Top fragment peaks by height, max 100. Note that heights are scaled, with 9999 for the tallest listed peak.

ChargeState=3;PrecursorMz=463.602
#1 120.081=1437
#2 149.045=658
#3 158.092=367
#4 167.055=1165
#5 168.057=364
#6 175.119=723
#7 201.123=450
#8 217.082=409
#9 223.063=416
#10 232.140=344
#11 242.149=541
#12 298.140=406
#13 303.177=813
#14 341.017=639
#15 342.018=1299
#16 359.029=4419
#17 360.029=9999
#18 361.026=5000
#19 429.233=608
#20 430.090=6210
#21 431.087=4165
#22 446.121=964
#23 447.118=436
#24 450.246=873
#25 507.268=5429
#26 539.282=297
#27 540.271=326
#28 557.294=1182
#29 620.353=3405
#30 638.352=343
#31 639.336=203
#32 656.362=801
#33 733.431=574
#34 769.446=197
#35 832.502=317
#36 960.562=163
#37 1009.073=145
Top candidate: VSELQVLLGFAGR
Chance of being right: 99%
Lower-ranked matches: none found
Modified residues: none | Formula: C63H105N17O18 | Explained intensity: 34% | Cleavages seen: 9 of 12 | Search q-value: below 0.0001 | Residues whose order the peaks leave open: V1-L4
Ions assigned: 507.268 y5, 620.353 y6, 120.081 F immonium, 557.294 b5, 450.246 y4, 303.177 y3, 656.362 b6, 175.119 y1, 429.233 b4, 733.431 y7, 298.140 b3-H2O, 158.092 y1-NH3, 232.140 y2, 638.352 b6-H2O, 540.271 b5-NH3, 832.502 y8, 539.282 b5-H2O, 639.336 b6-NH3, 769.446 b7, 960.562 y9

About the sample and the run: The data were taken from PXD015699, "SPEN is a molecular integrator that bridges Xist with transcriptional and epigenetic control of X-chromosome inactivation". Organism(s): Mus musculus. Experimental condition: material: nuclear extract; extract: GFP-trap immunoprecipitate. Protein cleavage by trypsin. Instrument: Q Exactive HF-X (fragmentation by HCD).